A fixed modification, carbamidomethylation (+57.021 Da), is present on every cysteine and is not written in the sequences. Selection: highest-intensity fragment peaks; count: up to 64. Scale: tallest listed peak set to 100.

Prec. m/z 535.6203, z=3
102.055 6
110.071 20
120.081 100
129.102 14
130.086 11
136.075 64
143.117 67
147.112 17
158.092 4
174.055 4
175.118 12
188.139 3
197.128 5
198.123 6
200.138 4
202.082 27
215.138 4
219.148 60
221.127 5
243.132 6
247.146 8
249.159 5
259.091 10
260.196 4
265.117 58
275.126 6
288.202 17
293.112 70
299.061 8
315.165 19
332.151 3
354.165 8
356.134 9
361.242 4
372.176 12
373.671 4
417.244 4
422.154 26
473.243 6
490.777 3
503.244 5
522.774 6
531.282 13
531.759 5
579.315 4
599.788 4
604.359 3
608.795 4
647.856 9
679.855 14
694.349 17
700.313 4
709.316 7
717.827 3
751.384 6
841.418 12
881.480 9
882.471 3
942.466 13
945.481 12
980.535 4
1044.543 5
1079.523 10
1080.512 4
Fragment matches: 147.112 y1; 260.196 y2; 361.242 y3; 604.359 y6; 945.481 y9; 473.243 y9++; 1044.543 y10; 522.774 y10++; 579.315 y11++; 679.855 y13++; 247.146 b2; 129.102 y1-H2O; 130.086 y1-NH3; 881.480 y9-CH4SO; 490.777 y10-CH4SO++; 647.856 y13-CH4SO++; 219.148 a2; 315.165 int SNL; 110.071 immonium H; 120.081 immonium F
Best hit: FVSNLVGHM[+15.9949]SGVTIK (high, 99%)
Modified residues: oxidation on M9; Precursor mass error: -0.1 ppm; Matched intensity: 37%; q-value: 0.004; From protein: Catalase-A (catA, O77229); Position in protein: 441-455; Species: Dictyostelium discoideum

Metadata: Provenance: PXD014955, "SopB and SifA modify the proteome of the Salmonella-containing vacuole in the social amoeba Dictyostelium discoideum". The study covers Dictyostelium discoideum and Salmonella enterica subsp. enterica serovar Typhimurium str. 14028S. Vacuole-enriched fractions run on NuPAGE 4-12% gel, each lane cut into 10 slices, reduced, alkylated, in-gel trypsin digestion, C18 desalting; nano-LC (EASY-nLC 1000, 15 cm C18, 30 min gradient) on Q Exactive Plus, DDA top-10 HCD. Sample conditions: fraction: gel slice 6. Digested with trypsin. The fragments were produced by HCD.